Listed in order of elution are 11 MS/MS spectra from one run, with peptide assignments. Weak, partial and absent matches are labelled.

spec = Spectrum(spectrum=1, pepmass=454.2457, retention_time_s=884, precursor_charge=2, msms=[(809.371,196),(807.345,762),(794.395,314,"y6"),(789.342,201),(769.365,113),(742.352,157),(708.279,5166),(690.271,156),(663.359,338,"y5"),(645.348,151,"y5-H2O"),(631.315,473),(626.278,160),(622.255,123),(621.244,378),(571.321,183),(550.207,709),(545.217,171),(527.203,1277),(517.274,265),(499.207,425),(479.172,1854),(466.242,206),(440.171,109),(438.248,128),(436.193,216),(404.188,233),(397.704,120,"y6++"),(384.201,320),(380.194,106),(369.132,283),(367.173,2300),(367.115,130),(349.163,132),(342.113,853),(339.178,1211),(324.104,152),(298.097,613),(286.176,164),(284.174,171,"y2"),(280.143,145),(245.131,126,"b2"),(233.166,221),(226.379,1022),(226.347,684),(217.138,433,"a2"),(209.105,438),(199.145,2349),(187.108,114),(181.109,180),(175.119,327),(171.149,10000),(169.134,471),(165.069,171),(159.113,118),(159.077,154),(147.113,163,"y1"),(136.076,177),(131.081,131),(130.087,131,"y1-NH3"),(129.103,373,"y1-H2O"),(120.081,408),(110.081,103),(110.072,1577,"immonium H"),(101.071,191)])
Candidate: LMEHIHK (tentative)

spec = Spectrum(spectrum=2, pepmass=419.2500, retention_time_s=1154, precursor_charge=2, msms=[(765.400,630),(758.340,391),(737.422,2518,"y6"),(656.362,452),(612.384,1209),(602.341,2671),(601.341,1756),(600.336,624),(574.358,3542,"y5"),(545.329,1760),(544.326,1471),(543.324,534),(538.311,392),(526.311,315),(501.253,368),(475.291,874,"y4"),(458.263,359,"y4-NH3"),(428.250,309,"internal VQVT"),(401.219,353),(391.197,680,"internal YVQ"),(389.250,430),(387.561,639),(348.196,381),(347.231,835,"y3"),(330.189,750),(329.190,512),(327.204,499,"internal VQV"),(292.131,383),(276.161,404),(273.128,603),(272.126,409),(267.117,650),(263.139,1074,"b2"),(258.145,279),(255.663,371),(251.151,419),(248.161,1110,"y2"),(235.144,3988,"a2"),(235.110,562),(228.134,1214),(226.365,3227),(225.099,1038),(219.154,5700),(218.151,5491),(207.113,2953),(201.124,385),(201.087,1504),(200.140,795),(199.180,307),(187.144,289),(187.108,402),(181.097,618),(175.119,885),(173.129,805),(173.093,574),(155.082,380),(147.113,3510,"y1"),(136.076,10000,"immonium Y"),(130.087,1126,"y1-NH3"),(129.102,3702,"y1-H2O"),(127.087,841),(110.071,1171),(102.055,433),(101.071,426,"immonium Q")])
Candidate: VYVQVTK as its M+1 isotope (firm)

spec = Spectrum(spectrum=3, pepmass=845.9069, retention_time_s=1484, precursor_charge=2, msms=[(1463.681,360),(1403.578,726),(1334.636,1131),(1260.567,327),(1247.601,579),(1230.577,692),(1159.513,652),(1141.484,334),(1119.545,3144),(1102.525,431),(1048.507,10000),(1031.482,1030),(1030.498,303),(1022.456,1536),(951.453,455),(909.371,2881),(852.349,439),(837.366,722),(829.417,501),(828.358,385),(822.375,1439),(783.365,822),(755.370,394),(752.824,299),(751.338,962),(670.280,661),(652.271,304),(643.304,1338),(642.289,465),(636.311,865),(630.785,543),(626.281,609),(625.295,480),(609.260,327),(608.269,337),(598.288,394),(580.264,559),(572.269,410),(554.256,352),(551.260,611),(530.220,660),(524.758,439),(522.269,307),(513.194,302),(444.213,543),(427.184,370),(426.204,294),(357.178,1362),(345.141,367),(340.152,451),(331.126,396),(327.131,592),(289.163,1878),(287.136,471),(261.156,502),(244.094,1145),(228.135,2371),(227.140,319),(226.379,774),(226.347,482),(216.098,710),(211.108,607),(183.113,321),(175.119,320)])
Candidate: no peptide assigned

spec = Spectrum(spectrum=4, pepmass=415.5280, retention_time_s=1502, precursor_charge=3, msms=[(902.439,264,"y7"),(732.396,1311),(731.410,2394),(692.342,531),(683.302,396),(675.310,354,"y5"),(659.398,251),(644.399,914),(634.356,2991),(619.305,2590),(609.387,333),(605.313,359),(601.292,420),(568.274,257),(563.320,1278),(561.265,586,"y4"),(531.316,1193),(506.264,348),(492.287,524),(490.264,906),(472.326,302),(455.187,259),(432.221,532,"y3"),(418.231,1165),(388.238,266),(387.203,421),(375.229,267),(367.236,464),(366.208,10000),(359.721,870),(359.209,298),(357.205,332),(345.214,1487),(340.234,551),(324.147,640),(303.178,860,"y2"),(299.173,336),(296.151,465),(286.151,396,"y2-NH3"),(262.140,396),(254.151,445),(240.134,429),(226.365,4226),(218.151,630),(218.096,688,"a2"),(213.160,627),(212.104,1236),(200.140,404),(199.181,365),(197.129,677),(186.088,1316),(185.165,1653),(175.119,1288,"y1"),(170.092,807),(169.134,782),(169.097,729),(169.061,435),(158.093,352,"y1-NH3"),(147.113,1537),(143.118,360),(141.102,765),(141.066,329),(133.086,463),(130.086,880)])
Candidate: NMPNLNEEQR (good)

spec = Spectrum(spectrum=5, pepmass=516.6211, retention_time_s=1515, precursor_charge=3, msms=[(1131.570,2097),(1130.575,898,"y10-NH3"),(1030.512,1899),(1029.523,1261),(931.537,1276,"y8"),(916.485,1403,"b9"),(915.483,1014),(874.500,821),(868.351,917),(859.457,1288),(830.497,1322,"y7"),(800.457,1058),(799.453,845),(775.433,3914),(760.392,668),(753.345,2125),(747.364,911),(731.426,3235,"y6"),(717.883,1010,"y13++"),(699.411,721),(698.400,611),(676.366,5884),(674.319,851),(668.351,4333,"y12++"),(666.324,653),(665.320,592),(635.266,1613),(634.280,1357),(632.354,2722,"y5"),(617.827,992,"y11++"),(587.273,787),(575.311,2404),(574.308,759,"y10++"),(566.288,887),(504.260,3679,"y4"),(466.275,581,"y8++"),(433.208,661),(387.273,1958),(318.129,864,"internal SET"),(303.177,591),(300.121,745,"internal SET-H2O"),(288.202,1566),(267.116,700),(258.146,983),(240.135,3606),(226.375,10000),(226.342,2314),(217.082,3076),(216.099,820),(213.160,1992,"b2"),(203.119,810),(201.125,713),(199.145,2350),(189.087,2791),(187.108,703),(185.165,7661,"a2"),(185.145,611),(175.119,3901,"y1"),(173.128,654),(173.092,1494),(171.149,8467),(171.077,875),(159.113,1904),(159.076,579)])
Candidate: IVTSSETVVKPMTR (firm)

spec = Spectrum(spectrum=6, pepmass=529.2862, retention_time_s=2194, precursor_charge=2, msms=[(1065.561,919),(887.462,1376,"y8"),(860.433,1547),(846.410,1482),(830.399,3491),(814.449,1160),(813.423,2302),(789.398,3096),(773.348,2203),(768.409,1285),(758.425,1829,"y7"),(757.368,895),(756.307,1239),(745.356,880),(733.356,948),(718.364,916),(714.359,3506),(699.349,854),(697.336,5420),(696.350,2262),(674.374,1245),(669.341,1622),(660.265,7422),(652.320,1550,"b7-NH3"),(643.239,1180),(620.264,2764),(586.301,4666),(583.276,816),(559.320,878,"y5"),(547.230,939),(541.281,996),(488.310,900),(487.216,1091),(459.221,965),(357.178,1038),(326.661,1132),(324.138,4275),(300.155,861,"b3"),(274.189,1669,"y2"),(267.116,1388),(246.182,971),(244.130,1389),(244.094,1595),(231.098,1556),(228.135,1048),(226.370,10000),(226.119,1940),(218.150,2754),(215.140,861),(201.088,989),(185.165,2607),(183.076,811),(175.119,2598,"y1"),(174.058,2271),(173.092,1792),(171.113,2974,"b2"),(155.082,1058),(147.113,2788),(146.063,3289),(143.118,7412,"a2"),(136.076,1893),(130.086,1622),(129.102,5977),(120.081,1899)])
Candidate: GIEAQLGDVR (tentative)

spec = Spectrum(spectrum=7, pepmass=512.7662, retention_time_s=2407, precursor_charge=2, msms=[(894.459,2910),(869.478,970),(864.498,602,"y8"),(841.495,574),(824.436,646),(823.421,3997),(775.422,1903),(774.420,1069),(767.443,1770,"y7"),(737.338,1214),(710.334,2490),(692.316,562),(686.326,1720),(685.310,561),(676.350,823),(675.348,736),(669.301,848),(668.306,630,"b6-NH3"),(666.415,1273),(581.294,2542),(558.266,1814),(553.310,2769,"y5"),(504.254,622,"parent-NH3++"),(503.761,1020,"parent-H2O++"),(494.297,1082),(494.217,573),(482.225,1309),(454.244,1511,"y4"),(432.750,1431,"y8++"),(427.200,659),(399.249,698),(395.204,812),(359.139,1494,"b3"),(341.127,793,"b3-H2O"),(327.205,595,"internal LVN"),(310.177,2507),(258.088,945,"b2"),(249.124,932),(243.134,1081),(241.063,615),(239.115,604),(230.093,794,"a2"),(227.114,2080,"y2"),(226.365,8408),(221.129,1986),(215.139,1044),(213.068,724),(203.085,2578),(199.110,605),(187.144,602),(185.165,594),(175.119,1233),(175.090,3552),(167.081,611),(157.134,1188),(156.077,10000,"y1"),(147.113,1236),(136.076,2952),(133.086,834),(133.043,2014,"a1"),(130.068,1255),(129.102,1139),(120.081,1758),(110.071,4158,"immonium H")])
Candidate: C(cam)PTLVNLAH (firm)

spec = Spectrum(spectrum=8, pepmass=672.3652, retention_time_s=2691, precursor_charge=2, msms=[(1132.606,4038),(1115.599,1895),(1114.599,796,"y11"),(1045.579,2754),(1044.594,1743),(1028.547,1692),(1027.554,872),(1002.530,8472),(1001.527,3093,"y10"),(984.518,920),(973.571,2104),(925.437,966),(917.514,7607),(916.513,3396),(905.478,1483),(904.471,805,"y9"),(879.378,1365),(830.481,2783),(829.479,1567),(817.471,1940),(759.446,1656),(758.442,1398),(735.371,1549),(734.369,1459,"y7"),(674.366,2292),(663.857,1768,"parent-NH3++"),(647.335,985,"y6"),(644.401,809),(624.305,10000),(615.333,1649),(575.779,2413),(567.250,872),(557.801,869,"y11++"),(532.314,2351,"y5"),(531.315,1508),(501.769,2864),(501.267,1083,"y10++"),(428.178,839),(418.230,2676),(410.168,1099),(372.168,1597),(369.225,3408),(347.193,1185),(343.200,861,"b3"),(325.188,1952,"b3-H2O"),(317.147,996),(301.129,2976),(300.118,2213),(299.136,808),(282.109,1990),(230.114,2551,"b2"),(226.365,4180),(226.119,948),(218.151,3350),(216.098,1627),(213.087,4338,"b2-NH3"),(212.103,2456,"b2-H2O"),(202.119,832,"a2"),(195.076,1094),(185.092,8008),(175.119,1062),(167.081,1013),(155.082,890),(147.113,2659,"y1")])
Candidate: QTLPGLSN(deam)GSQIK (firm)

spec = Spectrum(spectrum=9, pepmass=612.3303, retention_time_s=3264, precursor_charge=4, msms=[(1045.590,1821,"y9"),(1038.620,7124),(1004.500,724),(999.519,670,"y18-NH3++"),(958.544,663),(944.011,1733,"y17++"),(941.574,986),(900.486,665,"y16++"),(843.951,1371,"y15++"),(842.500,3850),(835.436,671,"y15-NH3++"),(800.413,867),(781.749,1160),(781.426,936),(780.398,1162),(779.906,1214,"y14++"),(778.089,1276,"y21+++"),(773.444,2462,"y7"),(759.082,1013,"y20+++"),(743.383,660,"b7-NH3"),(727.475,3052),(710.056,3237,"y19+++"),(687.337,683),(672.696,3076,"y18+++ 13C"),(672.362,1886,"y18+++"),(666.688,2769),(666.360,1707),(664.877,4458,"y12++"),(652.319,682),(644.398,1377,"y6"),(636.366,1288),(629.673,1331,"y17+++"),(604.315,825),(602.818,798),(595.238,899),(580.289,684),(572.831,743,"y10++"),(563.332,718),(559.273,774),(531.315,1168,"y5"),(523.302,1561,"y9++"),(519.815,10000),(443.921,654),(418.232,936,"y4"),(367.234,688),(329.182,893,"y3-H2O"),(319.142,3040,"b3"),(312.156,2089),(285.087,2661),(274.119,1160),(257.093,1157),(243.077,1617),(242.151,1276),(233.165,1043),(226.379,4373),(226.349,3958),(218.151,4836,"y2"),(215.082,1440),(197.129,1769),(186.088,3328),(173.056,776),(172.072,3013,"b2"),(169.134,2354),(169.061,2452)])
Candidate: NGFIQSLKDDPSVSK(cam)EILAEAK (fair)

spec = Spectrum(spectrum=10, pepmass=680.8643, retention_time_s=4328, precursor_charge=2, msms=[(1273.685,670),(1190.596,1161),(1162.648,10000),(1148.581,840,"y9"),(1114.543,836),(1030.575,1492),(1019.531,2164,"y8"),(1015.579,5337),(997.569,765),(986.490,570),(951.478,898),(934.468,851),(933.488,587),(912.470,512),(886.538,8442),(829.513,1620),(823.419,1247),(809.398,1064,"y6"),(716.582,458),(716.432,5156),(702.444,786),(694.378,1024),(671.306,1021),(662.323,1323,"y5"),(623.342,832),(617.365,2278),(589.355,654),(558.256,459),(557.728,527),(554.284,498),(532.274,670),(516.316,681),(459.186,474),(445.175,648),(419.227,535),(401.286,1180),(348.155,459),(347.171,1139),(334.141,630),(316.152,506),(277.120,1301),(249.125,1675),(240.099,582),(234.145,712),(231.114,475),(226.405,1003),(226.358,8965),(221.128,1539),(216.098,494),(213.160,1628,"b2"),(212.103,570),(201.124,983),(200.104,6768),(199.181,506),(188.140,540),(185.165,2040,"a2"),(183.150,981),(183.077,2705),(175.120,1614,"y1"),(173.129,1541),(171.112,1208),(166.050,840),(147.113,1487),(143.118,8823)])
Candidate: LVEPLFTEWAR (fair)

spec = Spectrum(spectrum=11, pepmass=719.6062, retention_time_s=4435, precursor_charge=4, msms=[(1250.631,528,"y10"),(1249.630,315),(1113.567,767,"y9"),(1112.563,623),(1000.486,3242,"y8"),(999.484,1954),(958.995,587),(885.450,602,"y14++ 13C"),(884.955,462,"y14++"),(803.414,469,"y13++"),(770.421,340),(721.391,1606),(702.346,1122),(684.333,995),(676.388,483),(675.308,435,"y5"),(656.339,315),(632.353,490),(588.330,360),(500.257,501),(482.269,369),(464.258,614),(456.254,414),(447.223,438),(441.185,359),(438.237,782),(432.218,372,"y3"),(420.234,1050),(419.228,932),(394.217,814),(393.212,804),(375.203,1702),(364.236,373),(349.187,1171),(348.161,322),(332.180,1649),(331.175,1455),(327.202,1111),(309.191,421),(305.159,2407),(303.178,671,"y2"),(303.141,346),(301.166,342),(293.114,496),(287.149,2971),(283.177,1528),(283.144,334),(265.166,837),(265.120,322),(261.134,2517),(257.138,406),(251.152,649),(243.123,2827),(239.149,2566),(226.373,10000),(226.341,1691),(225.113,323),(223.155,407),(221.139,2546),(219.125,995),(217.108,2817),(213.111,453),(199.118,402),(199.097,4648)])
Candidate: FNKEQQNAFYEILHLPN(deam)LNEEQR (tentative)

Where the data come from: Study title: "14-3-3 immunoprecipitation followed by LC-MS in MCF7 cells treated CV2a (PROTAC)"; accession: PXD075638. Sample species: Homo sapiens. Experimental condition: strain: MCF7; material: cells; extract: pan-14-3-3 immunoprecipitation. The proteins were cleaved with trypsin. Peptides were fragmented with HCD and the spectra were recorded on Orbitrap Exploris 480.